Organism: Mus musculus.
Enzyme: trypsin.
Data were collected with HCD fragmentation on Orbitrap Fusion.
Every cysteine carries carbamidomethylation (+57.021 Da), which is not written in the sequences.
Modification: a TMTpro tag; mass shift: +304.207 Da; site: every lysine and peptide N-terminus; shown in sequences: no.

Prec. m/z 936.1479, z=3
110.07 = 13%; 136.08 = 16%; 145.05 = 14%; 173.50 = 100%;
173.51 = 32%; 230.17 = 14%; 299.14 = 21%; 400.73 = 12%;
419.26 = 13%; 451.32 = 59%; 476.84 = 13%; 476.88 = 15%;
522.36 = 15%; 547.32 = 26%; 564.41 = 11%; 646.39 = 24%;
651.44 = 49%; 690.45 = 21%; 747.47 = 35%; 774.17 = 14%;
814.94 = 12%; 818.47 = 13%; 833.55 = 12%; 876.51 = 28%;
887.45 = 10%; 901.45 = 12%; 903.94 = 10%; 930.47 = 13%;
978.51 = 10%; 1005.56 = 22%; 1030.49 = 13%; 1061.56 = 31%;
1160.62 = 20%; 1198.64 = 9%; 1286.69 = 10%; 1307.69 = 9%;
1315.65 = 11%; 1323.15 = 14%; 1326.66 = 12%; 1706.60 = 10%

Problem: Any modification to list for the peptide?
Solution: No.

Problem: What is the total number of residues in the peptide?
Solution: The peptide is 20 residues long.

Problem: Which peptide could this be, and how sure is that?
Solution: NQVTAQDVFQDNHEEGPAAK
Est. probability: 99%

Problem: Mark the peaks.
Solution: y1 = 451.32; y2 = 522.36; y4 = 690.45; y5 = 747.47; y6 = 876.51; y7 = 1005.56; b1 = 419.26; b2 = 547.32; b3 = 646.39; b5 = 818.47; b7 = 1061.56; b8 = 1160.62; b9 = 1307.69; b13^2 = 901.45; b15^2 = 1030.49; p-NH3^3 = 930.47; imm. H = 110.07

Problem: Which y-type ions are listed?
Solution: y1, y2, y4, y5, y6 and y7.

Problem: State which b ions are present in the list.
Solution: b1, b2, b3, b5, b7, b8, b9, b13 and b15.

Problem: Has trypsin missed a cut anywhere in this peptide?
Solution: None were missed.